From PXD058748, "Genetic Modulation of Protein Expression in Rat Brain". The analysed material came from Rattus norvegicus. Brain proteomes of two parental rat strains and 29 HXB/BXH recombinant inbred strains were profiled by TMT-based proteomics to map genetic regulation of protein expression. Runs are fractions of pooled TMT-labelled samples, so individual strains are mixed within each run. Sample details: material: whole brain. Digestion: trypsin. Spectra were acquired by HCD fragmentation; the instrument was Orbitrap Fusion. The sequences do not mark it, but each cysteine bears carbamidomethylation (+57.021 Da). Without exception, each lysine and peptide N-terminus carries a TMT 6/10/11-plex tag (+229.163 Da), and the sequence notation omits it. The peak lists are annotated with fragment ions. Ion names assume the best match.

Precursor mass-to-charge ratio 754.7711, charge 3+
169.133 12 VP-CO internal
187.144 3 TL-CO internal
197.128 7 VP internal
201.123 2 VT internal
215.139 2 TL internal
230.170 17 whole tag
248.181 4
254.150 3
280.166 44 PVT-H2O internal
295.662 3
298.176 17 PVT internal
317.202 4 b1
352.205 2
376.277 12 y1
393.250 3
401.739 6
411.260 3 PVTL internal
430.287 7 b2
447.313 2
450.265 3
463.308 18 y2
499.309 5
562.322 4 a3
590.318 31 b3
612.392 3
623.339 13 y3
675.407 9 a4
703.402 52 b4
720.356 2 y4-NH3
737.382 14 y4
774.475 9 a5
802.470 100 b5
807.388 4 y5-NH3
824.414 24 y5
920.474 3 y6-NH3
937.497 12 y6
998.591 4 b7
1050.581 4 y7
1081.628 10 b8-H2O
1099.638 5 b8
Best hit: SLCLVPVTLLLSNCSK - 99%
Modified residues: only the fixed ones
Elemental formula: C94[13C]8H178N22[15N]2O28S2
Precursor error: +1.0 ppm
Bonds covered: 14 of 15
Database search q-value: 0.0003
Neutral mass: 2261.291 Da
Order taken from the database: P6-V7